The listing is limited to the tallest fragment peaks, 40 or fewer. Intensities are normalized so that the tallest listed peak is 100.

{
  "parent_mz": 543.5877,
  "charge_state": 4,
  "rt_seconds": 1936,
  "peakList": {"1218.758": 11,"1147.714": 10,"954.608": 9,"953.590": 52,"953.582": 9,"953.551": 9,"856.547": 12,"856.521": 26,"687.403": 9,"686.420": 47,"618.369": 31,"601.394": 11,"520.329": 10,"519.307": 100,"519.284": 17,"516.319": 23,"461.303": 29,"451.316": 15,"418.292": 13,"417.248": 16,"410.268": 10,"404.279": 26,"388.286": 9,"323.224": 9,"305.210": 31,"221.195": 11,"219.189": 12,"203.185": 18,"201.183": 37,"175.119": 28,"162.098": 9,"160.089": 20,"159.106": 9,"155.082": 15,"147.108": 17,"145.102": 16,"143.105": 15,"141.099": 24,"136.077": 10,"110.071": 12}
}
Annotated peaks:
155.082,int(PG)
175.119,y1+
305.210,whole tag
404.279,b1+
417.248,y3+
516.319,y4+
519.307,b2+
601.394,int(PK[iTRAQ8plex]A)
618.369,b3+
686.420,y6+
856.521,y8+
953.582,y9+
1147.714,b5+
1218.758,b6+
Hits:
  [iTRAQ8plex]-VDVPK[iTRAQ8plex]APGLGLVLER (99%)
Mods: an iTRAQ 8-plex tag on the N-terminus and an iTRAQ 8-plex tag on K5 | Calculated monoisotopic mass: 2170.3299 Da | Precursor mass error: -3.8 ppm | Matched intensity: 48% | Cleavages seen: 10 of 14 | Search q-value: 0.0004 | Taxon: Mus musculus | Stretches of unproven order: P4-K5, G8-L9, G10-L11, L13-E14

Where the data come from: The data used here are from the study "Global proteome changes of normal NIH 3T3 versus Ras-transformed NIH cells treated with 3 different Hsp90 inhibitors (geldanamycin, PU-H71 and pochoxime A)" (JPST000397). Sample organism: Mus musculus. An isogenic pair of normal and Ras-transformed NIH-3T3 mouse fibroblasts was used to test how three chemically different Hsp90 inhibitors (geldanamycin, PU-H71, pochoxime A) change the proteome, and whether transformed cells are more sensitive. Cells were treated at IC25 doses or with DMSO for 24 h, and the eight conditions were multiplexed with iTRAQ 8-plex in three biological experiments, each fractionated before LC-MS/MS. Sample conditions: material: cultured fibroblast cells; time: 24 h treatment; medium: DMEM with 10% fetal bovine serum; mixed in run: normal NIH-3T3 and Ras-transformed NIH-3T3 cells treated with vehicle (DMSO), geldanamycin, PU-H71 or pochoxime A. The digestion used trypsin. Instrument used: TripleTOF 5600.